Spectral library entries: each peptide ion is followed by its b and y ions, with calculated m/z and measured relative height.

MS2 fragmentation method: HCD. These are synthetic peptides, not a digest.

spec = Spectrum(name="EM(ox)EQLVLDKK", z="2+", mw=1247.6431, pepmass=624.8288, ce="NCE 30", ions=[(147.113, 330, "y(1)"), (275.208, 999, "y(2)"), (277.085, 250, "b(2)"), (390.235, 440, "y(3)"), (406.128, 70, "b(3)"), (422.269, 30, "y(7)(2+)"), (486.790, 40, "y(8)(2+)"), (503.319, 819, "y(4)"), (534.186, 80, "b(4)"), (560.308, 250, "y(9)(2+)"), (602.387, 659, "y(5)"), (647.271, 120, "b(5)"), (715.471, 509, "y(6)"), (746.339, 100, "b(6)"), (843.530, 250, "y(7)"), (859.423, 20, "b(7)"), (972.572, 639, "y(8)"), (974.450, 20, "b(8)"), (1102.545, 60, "b(9)")])

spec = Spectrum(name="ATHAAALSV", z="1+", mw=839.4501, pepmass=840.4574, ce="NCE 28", ions=[(310.151, 310, "b(3)"), (381.188, 480, "b(4)"), (452.225, 579, "b(5)"), (523.262, 999, "b(6)"), (636.346, 689, "b(7)"), (668.373, 110, "y(7)"), (723.378, 220, "b(8)"), (769.420, 10, "y(8)")])

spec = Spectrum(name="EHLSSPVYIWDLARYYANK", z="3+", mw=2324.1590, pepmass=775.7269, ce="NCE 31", ions=[(147.113, 190, "y(1)"), (261.156, 190, "y(2)"), (267.109, 999, "b(2)"), (332.193, 140, "y(3)"), (380.193, 480, "b(3)"), (443.233, 20, "y(7)(2+)"), (457.224, 40, "b(8)(2+)"), (467.225, 60, "b(4)"), (495.256, 60, "y(4)"), (499.775, 80, "y(8)(2+)"), (554.257, 60, "b(5)"), (557.288, 20, "y(9)(2+)"), (650.328, 80, "y(10)(2+)"), (651.310, 30, "b(6)"), (658.320, 40, "y(5)"), (706.870, 70, "y(11)(2+)"), (750.378, 130, "b(7)"), (788.401, 130, "y(12)(2+)"), (814.421, 80, "y(6)"), (834.431, 20, "b(14)(2+)"), (837.936, 40, "y(13)(2+)"), (885.458, 90, "y(7)"), (886.462, 500, "y(14)(2+)"), (913.441, 120, "b(8)"), (915.962, 20, "b(15)(2+)"), (929.978, 220, "y(15)(2+)"), (973.494, 500, "y(16)(2+)"), (998.542, 160, "y(8)"), (1026.526, 80, "b(9)"), (1030.036, 410, "y(17)(2+)"), (1033.013, 20, "b(17)(2+)"), (1113.569, 170, "y(9)"), (1299.648, 380, "y(10)"), (1412.732, 130, "y(11)"), (1511.753, 30, "b(13)"), (1575.795, 90, "y(12)"), (1771.917, 20, "y(14)")])

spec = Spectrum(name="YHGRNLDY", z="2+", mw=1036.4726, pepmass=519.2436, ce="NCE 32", ions=[(182.081, 210, "y(1)"), (297.108, 50, "y(2)"), (301.130, 440, "b(2)"), (314.651, 20, "b(5)(2+)"), (371.193, 40, "b(6)(2+)"), (428.707, 200, "b(7)(2+)"), (437.712, 959, "y(7)(2+)"), (628.295, 40, "b(5)"), (680.336, 30, "y(5)"), (737.358, 999, "y(6)"), (741.379, 50, "b(6)"), (856.406, 130, "b(7)"), (874.417, 130, "y(7)")])

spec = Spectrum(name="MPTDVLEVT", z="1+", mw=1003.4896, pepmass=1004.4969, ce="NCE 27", ions=[(219.134, 30, "y(2)"), (229.101, 30, "b(2)"), (330.148, 60, "b(3)"), (445.175, 490, "b(4)"), (544.244, 809, "b(5)"), (657.328, 589, "b(6)"), (786.370, 999, "b(7)"), (885.439, 699, "b(8)")])

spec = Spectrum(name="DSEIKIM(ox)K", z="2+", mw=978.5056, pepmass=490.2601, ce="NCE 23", ions=[(147.113, 190, "y(1)"), (203.066, 250, "b(2)"), (294.148, 120, "y(2)"), (324.709, 40, "y(5)(2+)"), (332.109, 350, "b(3)"), (389.231, 300, "y(6)(2+)"), (407.232, 200, "y(3)"), (417.207, 60, "b(7)(2+)"), (432.747, 999, "y(7)(2+)"), (445.193, 130, "b(4)"), (535.327, 450, "y(4)"), (573.288, 20, "b(5)"), (648.411, 460, "y(5)"), (686.372, 80, "b(6)"), (777.454, 220, "y(6)"), (833.407, 130, "b(7)")])

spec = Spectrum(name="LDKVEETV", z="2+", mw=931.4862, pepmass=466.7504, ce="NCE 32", ions=[(118.086, 999, "y(1)"), (219.134, 649, "y(2)"), (229.118, 310, "b(2)"), (357.213, 220, "b(3)"), (357.687, 40, "b(6)(2+)"), (408.211, 40, "b(7)(2+)"), (456.282, 350, "b(4)"), (477.219, 30, "y(4)"), (585.324, 240, "b(5)"), (704.383, 340, "y(6)"), (714.367, 390, "b(6)"), (815.415, 220, "b(7)"), (819.409, 380, "y(7)")])

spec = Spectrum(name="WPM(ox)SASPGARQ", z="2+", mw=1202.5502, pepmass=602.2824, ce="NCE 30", ions=[(147.076, 20, "y(1)"), (264.648, 20, "y(5)(2+)"), (284.139, 70, "b(2)"), (303.178, 10, "y(2)"), (431.175, 20, "b(3)"), (431.236, 20, "y(4)"), (460.716, 50, "y(9)(2+)"), (509.243, 999, "y(10)(2+)"), (518.207, 20, "b(4)"), (528.289, 380, "y(5)"), (589.244, 20, "b(5)"), (615.321, 260, "y(6)"), (676.276, 20, "b(6)"), (686.358, 130, "y(7)"), (773.390, 280, "y(8)"), (920.425, 130, "y(9)"), (1017.478, 120, "y(10)")])

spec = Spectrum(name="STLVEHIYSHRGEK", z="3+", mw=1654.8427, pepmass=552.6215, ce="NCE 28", ions=[(147.113, 20, "y(1)"), (189.087, 210, "b(2)"), (302.171, 60, "b(3)"), (357.188, 10, "y(6)(2+)"), (401.239, 20, "b(4)"), (438.720, 20, "y(7)(2+)"), (495.262, 40, "y(8)(2+)"), (530.282, 10, "b(5)"), (563.791, 170, "y(9)(2+)"), (626.337, 20, "y(5)"), (628.313, 350, "y(10)(2+)"), (667.341, 10, "b(6)"), (677.847, 689, "y(11)(2+)"), (713.369, 40, "y(6)"), (734.389, 999, "y(12)(2+)"), (755.376, 30, "b(13)(2+)"), (784.913, 60, "y(13)(2+)"), (876.432, 70, "y(7)"), (989.516, 20, "y(8)")])